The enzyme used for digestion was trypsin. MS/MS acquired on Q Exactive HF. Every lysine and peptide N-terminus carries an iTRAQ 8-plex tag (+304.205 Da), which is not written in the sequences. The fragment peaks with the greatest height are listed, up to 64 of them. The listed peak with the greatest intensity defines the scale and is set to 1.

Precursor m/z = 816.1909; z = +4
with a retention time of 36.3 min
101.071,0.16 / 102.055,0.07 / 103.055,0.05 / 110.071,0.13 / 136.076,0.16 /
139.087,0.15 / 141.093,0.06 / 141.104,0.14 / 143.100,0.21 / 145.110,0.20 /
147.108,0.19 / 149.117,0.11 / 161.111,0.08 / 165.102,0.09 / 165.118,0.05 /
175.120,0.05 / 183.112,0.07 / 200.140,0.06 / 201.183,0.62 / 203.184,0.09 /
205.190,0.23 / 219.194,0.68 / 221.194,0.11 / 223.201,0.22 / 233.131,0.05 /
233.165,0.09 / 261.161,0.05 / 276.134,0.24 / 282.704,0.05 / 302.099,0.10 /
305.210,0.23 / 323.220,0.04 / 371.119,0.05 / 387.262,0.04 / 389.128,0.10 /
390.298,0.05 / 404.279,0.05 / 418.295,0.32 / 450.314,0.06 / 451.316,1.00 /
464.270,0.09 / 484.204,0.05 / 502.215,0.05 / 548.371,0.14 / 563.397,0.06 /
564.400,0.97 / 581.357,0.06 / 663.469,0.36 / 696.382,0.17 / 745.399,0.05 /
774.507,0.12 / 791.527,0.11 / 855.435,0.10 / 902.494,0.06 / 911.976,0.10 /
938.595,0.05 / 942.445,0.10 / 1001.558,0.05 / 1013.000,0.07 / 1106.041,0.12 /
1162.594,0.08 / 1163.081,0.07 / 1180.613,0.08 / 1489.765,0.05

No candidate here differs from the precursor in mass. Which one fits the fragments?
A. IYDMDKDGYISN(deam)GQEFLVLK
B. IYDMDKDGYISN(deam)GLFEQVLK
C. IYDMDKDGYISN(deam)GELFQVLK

Answer: C
Matching b and y ions: 13 for A, 14 for B and 16 for C.

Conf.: probable
Fragment annotation: 451.316: y1 | 564.400: y2 | 282.704: y2++ | 663.469: y3 | 791.527: y4 | 938.595: y5 | 418.295: b1 | 581.357: b2 | 696.382: b3 | 942.445: b5 | 1489.765: b7 | 745.399: b7++ | 855.435: b9++ | 911.976: b10++ | 1013.000: b12++ | 1106.041: b14++ | 774.507: y4-NH3 | 390.298: a1 | 233.165: internal-LF-CO | 261.161: internal-LF | 276.134: internal-FQ | 302.099: internal-N(deam)GE | 389.128: internal-SN(deam)GE | 101.071: imm. Q | 102.055: imm. E | 136.076: imm. Y | 305.210: whole tag